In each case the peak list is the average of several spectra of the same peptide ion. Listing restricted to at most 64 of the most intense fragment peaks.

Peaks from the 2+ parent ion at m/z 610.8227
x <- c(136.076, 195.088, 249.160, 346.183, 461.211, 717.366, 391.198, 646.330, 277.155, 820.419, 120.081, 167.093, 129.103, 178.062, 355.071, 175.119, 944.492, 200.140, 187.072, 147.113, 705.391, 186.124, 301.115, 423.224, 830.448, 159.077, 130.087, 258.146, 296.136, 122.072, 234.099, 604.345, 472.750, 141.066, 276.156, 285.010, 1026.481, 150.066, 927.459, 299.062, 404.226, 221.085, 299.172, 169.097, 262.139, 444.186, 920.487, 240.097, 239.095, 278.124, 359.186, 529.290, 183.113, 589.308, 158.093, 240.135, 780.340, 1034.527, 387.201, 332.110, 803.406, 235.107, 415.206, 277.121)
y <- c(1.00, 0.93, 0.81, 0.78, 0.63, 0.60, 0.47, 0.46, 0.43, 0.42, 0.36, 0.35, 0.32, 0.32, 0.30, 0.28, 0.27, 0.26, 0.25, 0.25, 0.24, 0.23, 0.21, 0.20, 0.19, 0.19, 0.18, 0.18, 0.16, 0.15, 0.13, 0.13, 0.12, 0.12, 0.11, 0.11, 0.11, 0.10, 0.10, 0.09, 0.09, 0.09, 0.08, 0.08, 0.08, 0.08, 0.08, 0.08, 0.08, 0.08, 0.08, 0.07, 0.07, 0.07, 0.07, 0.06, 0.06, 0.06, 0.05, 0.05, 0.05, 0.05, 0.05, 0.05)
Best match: YLNLAGKN[+0.9840]GNR (secure, 98%)
Modifications: deamidation on N8 | Monoisotopic mass: 1219.6309 Da | Matched intensity: 48% | Bonds covered: 9 of 10
Fragment annotation: imm(Y) (136.076), y1-NH3 (158.093), y1 (175.119), internal-GK (186.124), a2 (249.160), b2 (277.155), internal-NLA (299.172), y3 (346.183), y7^2 (359.186), b3 (391.198), y4-NH3 (444.186), y4 (461.211), y9^2 (472.750), y10^2 (529.290), y5 (589.308), y6 (646.330), y7 (717.366), y8 (830.448), y9-NH3 (927.459), y9 (944.492)

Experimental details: The sample was obtained from Escherichia coli. The method of fragmentation was HCD.